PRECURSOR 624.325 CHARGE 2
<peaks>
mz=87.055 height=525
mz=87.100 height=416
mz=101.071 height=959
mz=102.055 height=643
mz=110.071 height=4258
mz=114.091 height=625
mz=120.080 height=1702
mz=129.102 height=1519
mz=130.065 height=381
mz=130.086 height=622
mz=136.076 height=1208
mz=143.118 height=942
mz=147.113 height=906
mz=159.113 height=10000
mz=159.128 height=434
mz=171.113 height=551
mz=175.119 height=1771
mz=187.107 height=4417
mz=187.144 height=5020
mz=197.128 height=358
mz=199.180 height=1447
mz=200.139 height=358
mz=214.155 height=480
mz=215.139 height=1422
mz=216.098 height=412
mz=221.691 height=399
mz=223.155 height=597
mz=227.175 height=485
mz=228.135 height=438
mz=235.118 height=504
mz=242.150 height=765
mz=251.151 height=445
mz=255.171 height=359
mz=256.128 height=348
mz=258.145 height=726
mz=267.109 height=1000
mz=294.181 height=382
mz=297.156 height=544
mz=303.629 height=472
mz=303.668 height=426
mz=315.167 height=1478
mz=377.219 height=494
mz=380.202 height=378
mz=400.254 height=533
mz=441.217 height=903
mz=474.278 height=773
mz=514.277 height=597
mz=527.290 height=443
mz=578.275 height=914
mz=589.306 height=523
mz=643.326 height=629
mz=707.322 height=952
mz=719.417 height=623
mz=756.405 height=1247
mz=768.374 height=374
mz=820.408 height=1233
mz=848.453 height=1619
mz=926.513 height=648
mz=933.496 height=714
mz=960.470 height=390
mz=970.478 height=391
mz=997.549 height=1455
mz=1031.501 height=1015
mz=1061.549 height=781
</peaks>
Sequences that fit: {"SVAGILEHM(ox)FK": 0.99}
Modified residues: oxidation on M9; Intensity explained: 63%; Source protein: NAD(+) hydrolase SARM1 (SARM1, Q6SZW1); Species: Homo sapiens; Order not shown by the fragments: S1-V2
Marked peaks:
147.11 y1
294.18 y2
441.22 y3
578.28 y4
707.32 y5
820.41 y6
933.50 y7
1061.55 y9
187.11 b2
258.15 b3
315.17 b4
129.10 y1-H2O
130.09 y1-NH3
377.22 y3-CH4SO
514.28 y4-CH4SO
756.41 y6-CH4SO
926.51 y8-CH4SO
997.55 y9-CH4SO
297.16 b4-H2O
159.11 a2
143.12 internal-VA-CO
171.11 internal-VA
199.18 internal-IL-CO
227.18 internal-IL
228.14 internal-VAG
242.15 internal-AGI
267.11 internal-EH
102.06 immonium E
110.07 immonium H
120.08 immonium F

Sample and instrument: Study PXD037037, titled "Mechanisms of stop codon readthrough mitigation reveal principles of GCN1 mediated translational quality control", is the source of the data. The study's record names Caenorhabditis elegans and Homo sapiens. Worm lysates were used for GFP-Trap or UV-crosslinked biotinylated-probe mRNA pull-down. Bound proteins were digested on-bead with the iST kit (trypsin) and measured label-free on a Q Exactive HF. The sample was digested using trypsin. Mass spectrometer: Q Exactive HF. Fragmentation method: HCD.